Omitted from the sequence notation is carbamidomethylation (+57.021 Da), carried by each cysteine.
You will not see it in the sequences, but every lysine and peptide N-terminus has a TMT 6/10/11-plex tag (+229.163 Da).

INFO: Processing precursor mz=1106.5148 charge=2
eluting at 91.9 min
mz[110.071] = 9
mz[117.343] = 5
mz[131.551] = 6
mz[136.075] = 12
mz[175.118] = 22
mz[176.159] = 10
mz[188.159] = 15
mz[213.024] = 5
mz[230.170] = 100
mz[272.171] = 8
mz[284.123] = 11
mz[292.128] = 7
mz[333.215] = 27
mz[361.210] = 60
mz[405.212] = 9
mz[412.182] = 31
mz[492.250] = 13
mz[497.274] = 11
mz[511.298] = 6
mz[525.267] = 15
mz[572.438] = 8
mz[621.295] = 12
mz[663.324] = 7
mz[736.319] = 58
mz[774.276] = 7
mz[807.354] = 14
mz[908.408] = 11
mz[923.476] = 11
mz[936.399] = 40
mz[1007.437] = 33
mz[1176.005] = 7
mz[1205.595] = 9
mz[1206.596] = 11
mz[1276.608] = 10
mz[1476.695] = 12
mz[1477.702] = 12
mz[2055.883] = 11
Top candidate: MMEDAEAPGEQLYQQSR
Estimated probability: 0.99
Other candidates: none
Molecular formula: C89[13C]4H147N24[15N]O33S2; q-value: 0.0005; Protein match: UPF0449 protein C19orf25 (C19orf25, Q9UFG5); Location: 51-67; Precursor neutral mass: 2211.015 Da
Identified fragments: y1 at 175.118, y10 at 1205.595, y11 at 1276.608, y13 at 1476.695, b1 at 361.210, b2 at 492.250, b3 at 621.295, b4 at 736.319, b5 at 807.354, b6 at 936.399, b7 at 1007.437, y5-H2O at 663.324, a1 at 333.215, a6 at 908.408, internal PGE at 284.123, internal YQ at 292.128, internal QLY at 405.212, internal PGEQ at 412.182, internal PGEQL at 525.267, Imm-Y at 136.075, tag ion at 230.170, y10 13C at 1206.596, y13 13C at 1477.702

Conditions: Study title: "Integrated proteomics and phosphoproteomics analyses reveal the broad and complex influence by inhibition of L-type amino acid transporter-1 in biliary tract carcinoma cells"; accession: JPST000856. The sample is from Homo sapiens. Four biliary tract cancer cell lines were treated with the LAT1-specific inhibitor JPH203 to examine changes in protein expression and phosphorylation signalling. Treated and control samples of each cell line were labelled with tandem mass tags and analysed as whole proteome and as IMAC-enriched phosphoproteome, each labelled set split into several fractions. Conditions of this sample: strain: KKU-100; material: biliary tract cancer cells; extract: whole proteome. The peptides come from proteins digested with trypsin. The peptides were measured on Q Exactive.